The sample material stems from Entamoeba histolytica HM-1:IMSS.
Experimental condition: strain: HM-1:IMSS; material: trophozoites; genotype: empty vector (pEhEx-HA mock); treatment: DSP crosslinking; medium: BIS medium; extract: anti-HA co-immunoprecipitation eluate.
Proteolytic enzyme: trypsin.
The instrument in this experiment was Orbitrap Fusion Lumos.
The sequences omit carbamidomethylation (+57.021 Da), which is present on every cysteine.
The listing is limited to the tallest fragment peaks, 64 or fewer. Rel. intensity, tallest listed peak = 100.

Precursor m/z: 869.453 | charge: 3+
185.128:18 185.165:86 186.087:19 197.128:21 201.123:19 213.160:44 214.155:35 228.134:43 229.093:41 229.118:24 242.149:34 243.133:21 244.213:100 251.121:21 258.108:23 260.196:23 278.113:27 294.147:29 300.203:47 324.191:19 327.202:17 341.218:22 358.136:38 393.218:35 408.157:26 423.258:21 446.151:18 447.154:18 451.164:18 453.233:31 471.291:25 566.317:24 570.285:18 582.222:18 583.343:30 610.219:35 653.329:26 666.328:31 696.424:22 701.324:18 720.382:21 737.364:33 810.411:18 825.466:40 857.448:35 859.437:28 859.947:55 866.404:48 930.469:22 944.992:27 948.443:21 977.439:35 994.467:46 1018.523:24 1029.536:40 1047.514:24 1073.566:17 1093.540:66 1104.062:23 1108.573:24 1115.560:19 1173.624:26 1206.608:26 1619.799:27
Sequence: QLVELIELGQNYIVQEACIVM(ox)K (confidence 90%)
Mods: oxidation on M21; Bonds covered: 13 of 21; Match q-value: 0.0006; Protein match: Adaptor protein (AP) family protein (EHI_013040, B1N2V8); Measured neutral mass: 2605.337 Da
Peak assignments:
185.128 18 unknown
185.165 86 unknown
186.087 19 unknown
197.128 21 unknown
201.123 19 unknown
213.160 44 unknown
214.155 35 a2
228.134 43 unknown
229.093 41 unknown
229.118 24 unknown
242.149 34 b2
243.133 21 unknown
244.213 100 unknown
251.121 21 unknown
258.108 23 unknown
260.196 23 unknown
278.113 27 unknown
294.147 29 y2
300.203 47 unknown
324.191 19 b3-NH3
327.202 17 unknown
341.218 22 b3
358.136 38 unknown
393.218 35 y3
408.157 26 unknown
423.258 21 unknown
446.151 18 unknown
447.154 18 unknown
451.164 18 unknown
453.233 31 b4-NH3
471.291 25 unknown
566.317 24 b5-NH3
570.285 18 unknown
582.222 18 unknown
583.343 30 b5
610.219 35 unknown
653.329 26 unknown
666.328 31 y5
696.424 22 b6
701.324 18 unknown
720.382 21 unknown
737.364 33 y6
810.411 18 unknown
825.466 40 b7
857.448 35 unknown
859.437 28 unknown
859.947 55 unknown
866.404 48 y7
930.469 22 y8-CH4SO
944.992 27 unknown
948.443 21 unknown
977.439 35 y8-NH3
994.467 46 y8
1018.523 24 unknown
1029.536 40 y9-CH4SO
1047.514 24 unknown
1073.566 17 unknown
1093.540 66 y9
1104.062 23 unknown
1108.573 24 unknown
1115.560 19 unknown
1173.624 26 unknown
1206.608 26 y10
1619.799 27 unknown
Probable second peptide in the scan: VINNEFGIVEGLM(ox)TTIHATTATQK, charge 3, m/z 868.78; its peaks: 213.160 = b2, 327.202 = b3, 570.285 = b5, 720.382 = y7, 857.448 = y8